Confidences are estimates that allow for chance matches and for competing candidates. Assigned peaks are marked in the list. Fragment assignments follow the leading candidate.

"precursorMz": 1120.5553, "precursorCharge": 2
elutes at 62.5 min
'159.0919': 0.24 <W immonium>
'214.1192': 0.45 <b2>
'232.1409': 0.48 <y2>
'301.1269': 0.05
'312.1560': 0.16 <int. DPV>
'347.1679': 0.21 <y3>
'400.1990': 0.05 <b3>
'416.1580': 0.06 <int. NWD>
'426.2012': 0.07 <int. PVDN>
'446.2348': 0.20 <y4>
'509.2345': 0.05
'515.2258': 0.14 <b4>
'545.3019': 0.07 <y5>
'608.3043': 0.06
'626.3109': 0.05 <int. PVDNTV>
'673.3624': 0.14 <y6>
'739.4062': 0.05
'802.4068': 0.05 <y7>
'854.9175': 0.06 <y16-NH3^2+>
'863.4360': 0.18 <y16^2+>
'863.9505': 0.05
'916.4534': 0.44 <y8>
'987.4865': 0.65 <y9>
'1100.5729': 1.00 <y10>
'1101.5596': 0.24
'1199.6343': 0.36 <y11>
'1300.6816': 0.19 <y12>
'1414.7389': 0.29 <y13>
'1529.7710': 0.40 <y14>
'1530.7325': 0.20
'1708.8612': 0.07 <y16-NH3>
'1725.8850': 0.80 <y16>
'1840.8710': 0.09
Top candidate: VNWDPVDNTVLANEQVVDGR [high]
Calculated mass: 2239.0869 Da
Share of listed intensity explained: 90%

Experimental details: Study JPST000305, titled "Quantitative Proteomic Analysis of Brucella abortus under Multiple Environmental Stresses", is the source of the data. Sample organism: Brucella abortus. Sample conditions: strain: 104-M; material: cells. The peptides result from digestion with trypsin. Spectra were acquired on Q Exactive.